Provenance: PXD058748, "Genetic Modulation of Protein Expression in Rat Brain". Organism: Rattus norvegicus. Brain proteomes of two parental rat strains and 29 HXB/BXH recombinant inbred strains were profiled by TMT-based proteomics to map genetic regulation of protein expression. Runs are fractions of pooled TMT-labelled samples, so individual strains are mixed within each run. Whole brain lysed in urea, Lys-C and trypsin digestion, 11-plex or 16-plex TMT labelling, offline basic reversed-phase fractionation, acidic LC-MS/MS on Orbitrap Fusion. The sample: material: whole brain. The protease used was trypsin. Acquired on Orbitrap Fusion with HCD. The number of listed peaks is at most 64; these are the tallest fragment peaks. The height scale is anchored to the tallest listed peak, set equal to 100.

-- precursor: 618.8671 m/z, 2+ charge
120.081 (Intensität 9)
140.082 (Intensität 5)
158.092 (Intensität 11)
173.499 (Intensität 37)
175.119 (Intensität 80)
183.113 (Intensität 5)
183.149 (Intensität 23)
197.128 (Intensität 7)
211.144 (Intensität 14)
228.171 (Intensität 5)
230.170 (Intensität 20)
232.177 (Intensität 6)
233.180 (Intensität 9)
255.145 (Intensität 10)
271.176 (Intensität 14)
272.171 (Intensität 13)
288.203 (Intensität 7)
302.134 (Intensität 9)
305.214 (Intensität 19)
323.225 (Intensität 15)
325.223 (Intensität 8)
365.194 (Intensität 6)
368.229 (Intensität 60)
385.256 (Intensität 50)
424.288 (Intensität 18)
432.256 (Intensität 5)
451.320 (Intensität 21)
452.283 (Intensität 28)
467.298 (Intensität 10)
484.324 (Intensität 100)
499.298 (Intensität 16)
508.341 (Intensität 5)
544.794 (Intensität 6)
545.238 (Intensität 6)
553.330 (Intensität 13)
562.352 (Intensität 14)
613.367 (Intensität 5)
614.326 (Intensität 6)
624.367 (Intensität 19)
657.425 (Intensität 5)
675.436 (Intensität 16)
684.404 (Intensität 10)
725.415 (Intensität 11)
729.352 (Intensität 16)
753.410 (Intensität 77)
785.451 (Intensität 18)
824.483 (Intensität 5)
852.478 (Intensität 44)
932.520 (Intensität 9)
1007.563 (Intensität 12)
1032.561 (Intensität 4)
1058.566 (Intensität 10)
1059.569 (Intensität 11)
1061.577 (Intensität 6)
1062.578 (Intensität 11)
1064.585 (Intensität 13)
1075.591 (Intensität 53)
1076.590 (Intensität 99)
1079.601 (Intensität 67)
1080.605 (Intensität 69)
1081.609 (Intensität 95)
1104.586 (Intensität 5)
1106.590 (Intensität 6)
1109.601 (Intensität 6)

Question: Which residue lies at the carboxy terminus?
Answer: The residue is arginine (R).

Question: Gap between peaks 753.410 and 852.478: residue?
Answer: Here the gap is 99.068, a match for valine (V) with its residue mass of 99.068.

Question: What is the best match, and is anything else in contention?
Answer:
#1 (+304.21)-FTAEVPIR 99%

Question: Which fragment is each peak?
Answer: {"y4": 484.32, "y1": 175.12, "b4": 753.41, "y3-17": 368.23, "y3": 385.26, "b5": 852.48, "b1": 452.28, "internal-PI-28": 183.15, "cleaved tag": 305.21, "b3": 624.37, "a1": 424.29, "y7": 785.45, "internal-PI": 211.14, "y2-17": 271.18, "b2": 553.33, "y1-17": 158.09, "a4": 725.42, "y4-17": 467.30, "y6": 684.40, "Imm-F": 120.08, "internal-TAE": 302.13, "y2": 288.20, "internal-VP": 197.13, "a5": 824.48, "y5": 613.37}

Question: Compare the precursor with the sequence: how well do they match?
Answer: The m/z calculates to 618.8672, so the error is -0.2 ppm.

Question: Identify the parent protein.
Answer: Autophagy related 2B (Atg2b, F1MAF8), residues 1811 to 1818 (other genes whose proteins hold it: 1).